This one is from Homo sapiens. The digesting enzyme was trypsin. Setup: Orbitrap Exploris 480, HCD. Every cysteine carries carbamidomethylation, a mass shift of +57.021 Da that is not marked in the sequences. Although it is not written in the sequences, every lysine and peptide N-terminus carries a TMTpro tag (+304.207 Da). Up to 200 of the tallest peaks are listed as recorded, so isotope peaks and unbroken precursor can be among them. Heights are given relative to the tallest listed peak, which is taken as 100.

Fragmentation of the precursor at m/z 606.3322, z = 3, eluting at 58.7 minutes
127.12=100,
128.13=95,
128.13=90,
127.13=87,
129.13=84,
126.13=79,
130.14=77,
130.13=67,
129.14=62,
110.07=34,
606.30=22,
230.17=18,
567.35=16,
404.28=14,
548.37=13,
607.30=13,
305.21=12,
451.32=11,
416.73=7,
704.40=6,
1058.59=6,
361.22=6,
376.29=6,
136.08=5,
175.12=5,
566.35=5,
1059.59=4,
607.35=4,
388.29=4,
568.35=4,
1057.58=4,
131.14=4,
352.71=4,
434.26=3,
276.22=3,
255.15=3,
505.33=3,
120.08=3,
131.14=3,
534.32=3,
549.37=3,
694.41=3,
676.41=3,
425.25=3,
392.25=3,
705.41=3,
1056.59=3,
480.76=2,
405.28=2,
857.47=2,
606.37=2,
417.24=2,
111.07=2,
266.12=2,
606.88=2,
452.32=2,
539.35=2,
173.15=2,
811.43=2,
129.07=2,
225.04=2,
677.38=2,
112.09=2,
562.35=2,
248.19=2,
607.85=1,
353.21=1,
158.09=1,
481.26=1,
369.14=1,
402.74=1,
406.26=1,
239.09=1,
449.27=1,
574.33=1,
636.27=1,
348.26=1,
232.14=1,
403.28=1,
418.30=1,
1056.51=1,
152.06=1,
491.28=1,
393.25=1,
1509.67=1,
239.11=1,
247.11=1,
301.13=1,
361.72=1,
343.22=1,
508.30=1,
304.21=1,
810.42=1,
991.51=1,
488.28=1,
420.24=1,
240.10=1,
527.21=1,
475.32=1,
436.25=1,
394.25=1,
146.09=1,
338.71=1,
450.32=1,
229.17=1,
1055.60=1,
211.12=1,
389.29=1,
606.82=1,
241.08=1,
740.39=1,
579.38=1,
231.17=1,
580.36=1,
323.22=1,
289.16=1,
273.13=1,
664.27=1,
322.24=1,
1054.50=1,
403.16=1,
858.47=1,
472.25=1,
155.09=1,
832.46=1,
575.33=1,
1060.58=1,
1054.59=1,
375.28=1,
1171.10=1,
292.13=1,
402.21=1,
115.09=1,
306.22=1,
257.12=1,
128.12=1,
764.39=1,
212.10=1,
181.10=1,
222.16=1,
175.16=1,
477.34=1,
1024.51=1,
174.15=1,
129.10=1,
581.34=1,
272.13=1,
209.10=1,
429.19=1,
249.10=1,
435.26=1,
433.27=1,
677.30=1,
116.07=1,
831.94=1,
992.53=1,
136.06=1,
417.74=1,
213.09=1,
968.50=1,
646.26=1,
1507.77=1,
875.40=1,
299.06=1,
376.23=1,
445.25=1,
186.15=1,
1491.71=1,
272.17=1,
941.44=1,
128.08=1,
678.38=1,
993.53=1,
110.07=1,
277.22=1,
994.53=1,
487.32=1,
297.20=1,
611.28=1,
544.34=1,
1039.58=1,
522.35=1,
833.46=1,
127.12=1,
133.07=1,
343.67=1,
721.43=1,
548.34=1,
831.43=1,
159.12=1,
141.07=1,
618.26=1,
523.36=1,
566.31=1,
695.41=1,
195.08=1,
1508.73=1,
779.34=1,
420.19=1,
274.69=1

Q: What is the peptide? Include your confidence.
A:
- VYHQQYQDK (confidence 99%)

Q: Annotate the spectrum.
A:
451.32  y1
566.35  y2
694.41  y3
857.47  y4
404.28  b1
567.35  b2
704.40  b3
352.71  b3^2
832.46  b4
416.73  b4^2
480.76  b5^2
548.34  y2-H2O
677.38  y3-NH3
968.50  y5-NH3
472.25  b5-NH3^2
376.29  a1
539.35  a2
676.41  a3
257.12  int(QQ)
266.12  int(HQ)
273.13  int(YH-CO)
292.13  int(QY)
301.13  int(YH)
420.19  int(QQY)
429.19  int(YHQ)
110.07  Imm-H
136.08  Imm-Y
305.21  whole tag
126.13  tag reporter
127.12  tag reporter
127.13  tag reporter
128.13  tag reporter
128.13  tag reporter
129.13  tag reporter
129.14  tag reporter
130.13  tag reporter
130.14  tag reporter
131.14  tag reporter
131.14  tag reporter
111.07  Imm-H 13C
306.22  whole tag 13C
353.21  b3^2 13C
405.28  b1 13C
417.24  b4^2 13C
417.74  b4^2 13C2
452.32  y1 13C
481.26  b5^2 13C
568.35  b2 13C
678.38  y3-NH3 13C
695.41  y3 13C
705.41  b3 13C
833.46  b4 13C
858.47  y4 13C

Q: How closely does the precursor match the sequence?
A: The calculated m/z is 606.3328, so the error is -0.9 ppm.

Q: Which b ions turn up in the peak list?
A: b1, b2, b3, b4 and b5.

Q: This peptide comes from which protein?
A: Phosphatidylinositol 3-kinase regulatory subunit beta (PIK3R2, O00459), residues 448 to 456.

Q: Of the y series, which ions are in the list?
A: y1, y2, y3 and y4.